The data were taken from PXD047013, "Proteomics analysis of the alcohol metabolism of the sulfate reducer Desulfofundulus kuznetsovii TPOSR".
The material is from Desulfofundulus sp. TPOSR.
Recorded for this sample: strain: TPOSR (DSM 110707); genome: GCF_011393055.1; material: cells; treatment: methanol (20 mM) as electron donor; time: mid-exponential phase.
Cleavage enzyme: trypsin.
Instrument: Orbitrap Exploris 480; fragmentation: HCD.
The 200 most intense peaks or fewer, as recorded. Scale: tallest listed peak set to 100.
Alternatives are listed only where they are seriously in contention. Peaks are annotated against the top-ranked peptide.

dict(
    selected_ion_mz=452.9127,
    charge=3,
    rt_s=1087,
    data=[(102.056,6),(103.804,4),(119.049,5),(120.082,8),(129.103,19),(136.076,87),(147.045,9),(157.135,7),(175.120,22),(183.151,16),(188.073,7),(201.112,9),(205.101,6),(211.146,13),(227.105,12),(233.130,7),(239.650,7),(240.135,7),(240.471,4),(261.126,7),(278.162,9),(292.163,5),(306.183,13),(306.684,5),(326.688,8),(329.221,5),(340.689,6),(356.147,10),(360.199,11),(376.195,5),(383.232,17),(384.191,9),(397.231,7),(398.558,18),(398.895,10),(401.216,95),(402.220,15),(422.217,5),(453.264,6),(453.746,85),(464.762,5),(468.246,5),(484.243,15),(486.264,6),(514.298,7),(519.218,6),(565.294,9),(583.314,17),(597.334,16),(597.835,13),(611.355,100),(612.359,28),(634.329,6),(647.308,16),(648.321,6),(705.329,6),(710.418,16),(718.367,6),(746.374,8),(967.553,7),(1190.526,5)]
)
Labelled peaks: 175.120 (y1 +R) | 401.216 (y3 +PE) | 201.112 (y3++) | 514.298 (y4 +L) | 611.355 (y5 +P) | 306.183 (y5++) | 710.418 (y6 +V) | 967.553 (y8 +EK) | 597.334 (y10++ +PE) | 398.558 (y10+++) | 261.126 (b2 +YP) | 519.218 (b4 +EE) | 647.308 (b5 +K) | 746.374 (b6 +V) | 422.217 (b7++ +P) | 384.191 (y3-NH3) | 233.130 (a2) | 183.151 (int. PL-CO) | 211.146 (int. PL) | 227.105 (int. PE) | 356.147 (int. PEE) | 484.243 (int. PEEK) | 583.314 (int. PEEKV) | 102.056 (imm. E) | 136.076 (imm. Y) | 306.684 (y5++ M+1) | 398.895 (y10+++ M+1) | 402.220 (y3 M+1) | 597.835 (y10++ M+1) | 612.359 (y5 M+1)
Candidate peptides:
* YPEEKVPLPER 99%
Elemental formula: C62H97N15O19; Calculated monoisotopic mass: 1355.7085 Da; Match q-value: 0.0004; Source protein: NADH-quinone oxidoreductase subunit I (SAMN02745219_02984, A0A1M6KW33); Position in protein: 26-36; Order not fixed by the main ion series: P9-E10